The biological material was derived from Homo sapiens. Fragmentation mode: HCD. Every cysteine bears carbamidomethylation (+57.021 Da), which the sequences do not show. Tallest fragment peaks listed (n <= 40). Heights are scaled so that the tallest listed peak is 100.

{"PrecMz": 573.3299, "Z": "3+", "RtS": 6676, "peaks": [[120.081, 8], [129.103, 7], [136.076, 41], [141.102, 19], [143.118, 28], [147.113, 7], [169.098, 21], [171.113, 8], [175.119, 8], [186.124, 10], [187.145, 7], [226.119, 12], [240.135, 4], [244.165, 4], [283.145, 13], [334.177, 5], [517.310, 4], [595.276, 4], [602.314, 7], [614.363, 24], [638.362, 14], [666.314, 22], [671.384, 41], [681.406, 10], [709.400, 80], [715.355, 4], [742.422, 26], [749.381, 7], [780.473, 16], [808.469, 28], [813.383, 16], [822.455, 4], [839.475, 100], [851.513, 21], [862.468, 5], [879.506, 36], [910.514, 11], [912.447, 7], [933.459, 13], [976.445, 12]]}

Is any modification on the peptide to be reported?
No, none to report.

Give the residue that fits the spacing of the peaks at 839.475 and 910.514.
Between the peaks lies a gap of 71.039, matching alanine (A), for which the residue mass is 71.037.

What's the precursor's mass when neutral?
Neutral mass: 1716.968 Da; formula: (m/z − 1.00728) × 3.

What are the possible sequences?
{"ARELPAAVAPAGPASLAR": "near certain"}

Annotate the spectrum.
y(9) (839.475) | b(7) (709.400) | y(7) (671.384) | b(9) (879.506) | b(8) (808.469) | internal AV-CO (143.118) | y(8) (742.422) | y(6) (614.363) | internal PA (169.098) | a(9) (851.513) | internal PA-CO (141.102) | a(8) (780.473) | b(6) (638.362) | internal PAG (226.119) | y(10) (910.514) | y(15)++ (681.406) | y(1) (175.119) | internal AV (171.113) | internal PAA (240.135) | y(5) (517.310) | y(9)-NH3 (822.455)

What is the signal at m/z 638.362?
m/z 638.362 is labelled b(6), which refers to the first 6 residues (ARELPA), charge 1+.

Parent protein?
6-phosphogluconolactonase (PGLS, O95336), residues 55 to 72.